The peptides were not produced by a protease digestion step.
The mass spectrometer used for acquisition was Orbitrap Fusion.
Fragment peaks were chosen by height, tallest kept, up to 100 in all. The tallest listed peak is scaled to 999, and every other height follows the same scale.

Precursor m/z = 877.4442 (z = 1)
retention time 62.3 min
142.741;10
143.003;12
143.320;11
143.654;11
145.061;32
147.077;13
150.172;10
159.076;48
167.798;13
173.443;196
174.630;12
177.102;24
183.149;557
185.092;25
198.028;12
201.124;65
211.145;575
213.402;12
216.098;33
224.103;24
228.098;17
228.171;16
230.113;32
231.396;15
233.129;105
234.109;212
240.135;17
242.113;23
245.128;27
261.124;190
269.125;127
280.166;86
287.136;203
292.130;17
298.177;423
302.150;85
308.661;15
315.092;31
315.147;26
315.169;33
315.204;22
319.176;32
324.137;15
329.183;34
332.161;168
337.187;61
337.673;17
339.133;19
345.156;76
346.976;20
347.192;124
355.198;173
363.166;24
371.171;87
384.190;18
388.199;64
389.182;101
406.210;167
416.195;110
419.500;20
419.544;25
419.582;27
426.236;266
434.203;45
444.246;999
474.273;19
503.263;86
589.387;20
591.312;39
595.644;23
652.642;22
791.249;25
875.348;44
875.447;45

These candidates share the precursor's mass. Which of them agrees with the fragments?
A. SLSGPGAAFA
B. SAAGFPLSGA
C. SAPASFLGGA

SAAGFPLSGA, listed as B.

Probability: 99%
Annotation:
147.077	y2
159.076	b2
216.098	y3-18
230.113	b3
234.109	y3
280.166	internal PLS-18
287.136	b4
298.177	internal PLS
302.150	internal GFP
329.183	y4-18
347.192	y4
355.198	internal PLSG
406.210	a5
416.195	b5-18
426.236	y5-18
434.203	b5
444.246	y5
591.312	y6